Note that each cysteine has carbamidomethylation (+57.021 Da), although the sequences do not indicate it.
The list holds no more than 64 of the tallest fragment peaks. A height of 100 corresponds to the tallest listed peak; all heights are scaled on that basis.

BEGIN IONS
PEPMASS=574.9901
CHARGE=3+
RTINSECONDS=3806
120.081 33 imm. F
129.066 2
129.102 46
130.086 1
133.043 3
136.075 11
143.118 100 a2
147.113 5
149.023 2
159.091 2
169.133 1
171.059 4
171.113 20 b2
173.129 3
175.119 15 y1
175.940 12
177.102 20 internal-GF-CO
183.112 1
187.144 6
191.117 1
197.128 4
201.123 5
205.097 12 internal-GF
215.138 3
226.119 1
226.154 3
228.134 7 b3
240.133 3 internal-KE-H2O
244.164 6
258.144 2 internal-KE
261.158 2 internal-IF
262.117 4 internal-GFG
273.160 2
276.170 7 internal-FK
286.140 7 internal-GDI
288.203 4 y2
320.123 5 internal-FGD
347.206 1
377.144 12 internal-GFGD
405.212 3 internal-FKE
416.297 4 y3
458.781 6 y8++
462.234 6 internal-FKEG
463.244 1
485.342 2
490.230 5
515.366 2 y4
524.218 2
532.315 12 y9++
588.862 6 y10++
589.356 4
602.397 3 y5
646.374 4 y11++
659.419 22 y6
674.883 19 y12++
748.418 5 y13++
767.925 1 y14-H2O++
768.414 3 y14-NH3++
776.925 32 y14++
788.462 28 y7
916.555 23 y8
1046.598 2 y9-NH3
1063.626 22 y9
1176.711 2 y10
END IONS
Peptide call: GIGFGDIFKEGSVKLR
Posterior probability: 99%
Modified residues: none
Formula: C79H127N21O22
Monoisotopic mass: 1721.9465 Da
Precursor error: +1.2 ppm
Explained intensity: 77%
Bonds covered: 14 of 15
Source protein: CD2-associated protein (CD2AP, Q9Y5K6)
Protein positions: 213-228
Neutral mass: 1721.948 Da
Stretches of unproven order: G1-I2

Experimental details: Sampled organism(s): Homo sapiens. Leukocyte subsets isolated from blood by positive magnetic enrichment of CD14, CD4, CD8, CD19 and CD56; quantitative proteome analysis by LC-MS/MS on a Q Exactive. Experimental condition: clinical group: rheumatoid arthritis; material: CD14+ monocytes; method: LC-MS/MS Q Exactive. For digestion, trypsin was used. Fragmentation used: HCD.